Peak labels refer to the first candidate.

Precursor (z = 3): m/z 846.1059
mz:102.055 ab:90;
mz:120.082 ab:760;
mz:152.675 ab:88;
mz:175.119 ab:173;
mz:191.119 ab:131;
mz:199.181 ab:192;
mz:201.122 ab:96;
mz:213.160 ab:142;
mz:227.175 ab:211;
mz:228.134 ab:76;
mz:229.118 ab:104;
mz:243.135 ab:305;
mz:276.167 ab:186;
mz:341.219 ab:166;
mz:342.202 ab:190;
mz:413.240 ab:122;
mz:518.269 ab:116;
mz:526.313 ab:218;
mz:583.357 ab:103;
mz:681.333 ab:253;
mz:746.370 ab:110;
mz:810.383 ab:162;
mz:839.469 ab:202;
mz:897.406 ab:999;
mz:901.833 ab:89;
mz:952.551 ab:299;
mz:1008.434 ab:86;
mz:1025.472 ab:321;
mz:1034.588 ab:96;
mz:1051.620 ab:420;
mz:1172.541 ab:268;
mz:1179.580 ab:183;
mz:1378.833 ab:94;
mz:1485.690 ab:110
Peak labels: 175.119 is y1, 276.167 is y2, 518.269 is y4, 681.333 is y5, 810.383 is y6, 897.406 is y7, 1025.472 is y8, 1172.541 is y9, 1485.690 is y12, 227.175 is b2, 341.219 is b3, 839.469 is b7, 952.551 is b8, 1051.620 is b9, 1008.434 is y8-NH3, 1034.588 is b9-NH3, 199.181 is a2, 213.160 is internal LV, 228.134 is internal LN, 243.135 is internal LE, 342.202 is internal VLE, 413.240 is internal VLEA, 102.055 is immonium E, 120.082 is immonium F
Peptide call: ILNLEQQLVLEAFQSEYNQTR
Est. probability: 99%
Modified residues: none | Formula: C112H178N30O37 | Precursor mass error: -0.4 ppm | Explained intensity: 83% | Bond coverage: 13 of 20 | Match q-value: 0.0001 | From protein: Heme-based aerotactic transducer HemAT (hemAT, O07621) | Protein positions: 168-188 | Protein's organism: Bacillus subtilis | Measured neutral mass: 2535.296 Da | Order taken from the database: L4-Q7, L10-A12, N18-Q19

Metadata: Organism: Bacillus subtilis subsp. subtilis str. 168. Recorded for this sample: strain: 168. The peptides come from proteins digested with trypsin. Spectrometer: Q Exactive.